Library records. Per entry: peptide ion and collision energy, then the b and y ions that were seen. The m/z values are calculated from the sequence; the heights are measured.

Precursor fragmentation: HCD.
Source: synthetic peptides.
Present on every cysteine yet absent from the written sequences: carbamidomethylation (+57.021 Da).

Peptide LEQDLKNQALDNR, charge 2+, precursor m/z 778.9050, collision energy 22
(175.119 296) [y1+] (243.134 344) [b2+] (289.162 9999) [y2+]
(371.193 477) [b3+] (404.189 1313) [y3+] (486.219 3325) [b4+]
(517.273 667) [y4+] (536.299 397) [y9++] (588.310 1152) [y5+]
(599.304 1966) [b5+] (657.842 6640) [y11++] (716.369 557) [y6+]
(722.363 522) [y12++] (727.398 1238) [b6+] (830.411 4480) [y7+]
(841.441 479) [b7+] (958.506 3008) [y8+] (969.500 600) [b8+]
(1071.591 2213) [y9+] (1153.621 527) [b10+] (1268.648 5698) [b11+]

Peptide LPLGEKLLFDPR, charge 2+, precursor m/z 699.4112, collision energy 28
(175.119 148) [y1+] (211.144 152) [b2+] (272.172 9999) [y2+]
(324.228 60) [b3+] (381.250 33) [b4+] (387.199 30) [y3+]
(510.292 132) [b5+] (534.267 64) [y4+] (594.343 50) [y10++]
(638.387 263) [b6+] (642.869 281) [y11++] (647.351 76) [y5+]
(751.471 314) [b7+] (760.435 141) [y6+] (864.555 345) [b8+]
(888.530 106) [y7+] (1011.624 145) [b9+] (1017.573 36) [y8+]
(1074.594 138) [y9+] (1126.651 4228) [b10+] (1187.678 113) [y10+]

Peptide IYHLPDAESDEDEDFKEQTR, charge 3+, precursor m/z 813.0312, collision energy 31
(175.119 350) [y1+] (276.167 386) [y2+] (277.155 140) [b2+]
(331.185 106) [y5++] (404.225 726) [y3+] (404.719 541) [y6++]
(414.214 8656) [b3+] (462.233 124) [y7++] (470.232 85) [b8++]
(526.754 307) [y8++] (527.298 2037) [b4+] (533.268 1433) [y4+]
(571.262 101) [b10++] (584.267 287) [y9++] (648.789 360) [y10++]
(661.363 853) [y5+] (706.302 168) [y11++] (739.377 108) [b6+]
(749.818 600) [y12++] (808.431 1052) [y6+] (810.414 220) [b7+]
(814.340 381) [y13++] (849.858 1313) [y14++] (907.372 606) [y15++]
(923.458 721) [y7+] (939.457 167) [b8+] (955.898 9999) [y16++]
(1012.440 1822) [y17++] (1052.501 595) [y8+] (1080.969 442) [y18++]
(1081.464 341) [b18++] (1141.516 201) [b10+] (1167.528 699) [y9+]
(1296.570 419) [y10+] (1385.586 105) [b12+] (1411.597 436) [y11+]
(1498.629 648) [y12+] (1627.672 186) [y13+] (1629.655 156) [b14+]

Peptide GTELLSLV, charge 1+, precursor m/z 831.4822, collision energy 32
(159.076 2076) [b2+] (231.170 1848) [y2+] (288.119 9999) [b3+]
(318.202 395) [y3+] (401.203 8759) [b4+] (431.286 417) [y4+]
(514.287 2374) [b5+] (601.319 2558) [b6+]

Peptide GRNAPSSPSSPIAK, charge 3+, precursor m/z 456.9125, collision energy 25
(147.113 1383) [y1+] (248.635 1460) [b5++] (292.151 958) [b6++]
(335.667 764) [b7++] (350.205 9999) [y7++] (393.721 1016) [y8++]
(399.210 2003) [b4+] (428.287 557) [y4+] (583.295 1972) [b6+]
(602.351 1498) [y6+] (611.812 475) [b13++] (670.327 3288) [b7+]
(699.404 6327) [y7+] (786.436 643) [y8+]

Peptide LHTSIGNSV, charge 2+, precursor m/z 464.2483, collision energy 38
(118.086 3181) [y1+] (205.118 3237) [y2+] (251.150 9999) [b2+]
(319.161 20) [y3+] (352.198 2837) [b3+] (405.709 29) [b8++]
(439.230 1822) [b4+] (552.314 543) [b5+] (609.336 901) [b6+]
(723.378 415) [b7+] (810.410 81) [b8+]

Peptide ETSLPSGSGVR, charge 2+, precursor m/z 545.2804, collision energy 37
(175.119 471) [y1+] (231.098 341) [b2+] (274.187 23) [y2+]
(318.130 498) [b3+] (330.177 1224) [y7++] (331.209 78) [y3+]
(386.719 54) [y8++] (418.241 107) [y4+] (475.262 735) [y5+]
(562.294 1362) [y6+] (659.347 9999) [y7+] (772.431 370) [y8+]
(859.463 1306) [y9+] (960.511 61) [y10+]

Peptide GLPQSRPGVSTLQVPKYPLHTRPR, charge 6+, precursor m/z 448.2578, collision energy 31
(171.113 1357) [b2+] (175.119 475) [y1+] (272.172 290) [y2+]
(333.693 915) [y5++] (389.896 330) [y9+++] (390.235 454) [y6++]
(422.247 4372) [y10+++] (438.762 3593) [y7++] (455.270 507) [y11+++]
(490.270 417) [b10++] (497.956 267) [y12+++] (520.293 5082) [y8++]
(535.651 630) [y13+++] (569.334 323) [y14+++] (584.341 2536) [y9++]
(598.344 612) [y15+++] (632.867 9999) [y10++] (682.401 821) [y11++]
(746.431 504) [y12++] (1023.584 418) [y18++]